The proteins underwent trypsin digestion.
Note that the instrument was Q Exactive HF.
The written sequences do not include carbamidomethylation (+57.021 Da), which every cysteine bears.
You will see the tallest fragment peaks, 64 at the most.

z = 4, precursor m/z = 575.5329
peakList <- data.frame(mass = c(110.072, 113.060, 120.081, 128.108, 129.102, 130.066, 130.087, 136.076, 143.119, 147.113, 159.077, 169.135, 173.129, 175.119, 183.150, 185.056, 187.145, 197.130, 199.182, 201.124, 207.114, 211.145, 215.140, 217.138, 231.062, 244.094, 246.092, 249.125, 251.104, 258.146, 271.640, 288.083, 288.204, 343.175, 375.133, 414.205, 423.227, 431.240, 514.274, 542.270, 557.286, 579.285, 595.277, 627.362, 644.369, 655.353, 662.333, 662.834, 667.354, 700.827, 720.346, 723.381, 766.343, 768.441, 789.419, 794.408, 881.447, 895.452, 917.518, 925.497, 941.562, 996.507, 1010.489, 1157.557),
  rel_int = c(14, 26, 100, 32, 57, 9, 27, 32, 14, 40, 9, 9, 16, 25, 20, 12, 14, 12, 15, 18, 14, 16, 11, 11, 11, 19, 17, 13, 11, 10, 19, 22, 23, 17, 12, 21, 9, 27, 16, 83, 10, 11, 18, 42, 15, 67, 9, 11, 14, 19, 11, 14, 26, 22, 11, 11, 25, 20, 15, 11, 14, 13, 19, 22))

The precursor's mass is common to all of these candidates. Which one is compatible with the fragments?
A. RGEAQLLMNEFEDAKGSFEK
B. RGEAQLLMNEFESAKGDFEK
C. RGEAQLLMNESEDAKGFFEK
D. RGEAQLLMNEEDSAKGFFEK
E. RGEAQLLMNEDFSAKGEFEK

Candidate B, RGEAQLLMNEFESAKGDFEK. The matched b and y ions number 14 for A, 17 for B, 12 for C, 12 for D and 13 for E.

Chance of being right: 99%
Explained peaks: immonium F 120.08 | b5 542.27 | b6 655.35 | y1-18 129.10 | a6 627.36 | y1 147.11 | y1-17 130.09 | y13(2+) 766.34 | y8 881.45 | y10 1157.56 | b7 768.44 | b4 414.21 | b5(2+) 271.64 | y12(2+) 700.83 | y9 1010.49 | internal NE 244.09 | y5 595.28 | internal MN 246.09 | b3 343.18 | a5 514.27 | y6 723.38 | b9-17 996.51 | internal MNE 375.13 | y7 794.41 | y10(2+) 579.29 | y2-18 258.15 | y3 423.23 | y2-17(2+) 130.07 | internal SA 159.08